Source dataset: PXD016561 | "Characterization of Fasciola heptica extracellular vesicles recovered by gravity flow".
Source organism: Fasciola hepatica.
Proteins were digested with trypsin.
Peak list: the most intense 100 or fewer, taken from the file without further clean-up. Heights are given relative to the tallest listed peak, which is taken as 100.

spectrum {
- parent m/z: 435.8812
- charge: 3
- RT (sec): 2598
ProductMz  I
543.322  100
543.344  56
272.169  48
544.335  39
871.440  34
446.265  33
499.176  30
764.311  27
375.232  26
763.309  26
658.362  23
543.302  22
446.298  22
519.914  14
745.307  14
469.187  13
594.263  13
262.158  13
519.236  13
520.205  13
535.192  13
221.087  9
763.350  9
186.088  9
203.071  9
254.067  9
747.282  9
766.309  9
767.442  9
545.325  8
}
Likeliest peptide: STGDSSLDPAISR (confidence 90%)
Modifications: none | Formula: C52H88N16O23 | Theoretical neutral mass: 1304.6208 Da | Intensity explained: 42% | Bonds covered: 5 of 12 | Protein: Equilibrative nucleoside transporter 1 (D915_004198, A0A4E0R827) | Protein's organism: Fasciola hepatica | Measured neutral mass: 1304.622 Da
Fragment assignments: 272.169 y5++, 375.232 y3+, 446.265 y4+, 535.192 b6+, 543.322 y5+, 658.362 y6+, 745.307 b8-H2O+, 763.309 b8+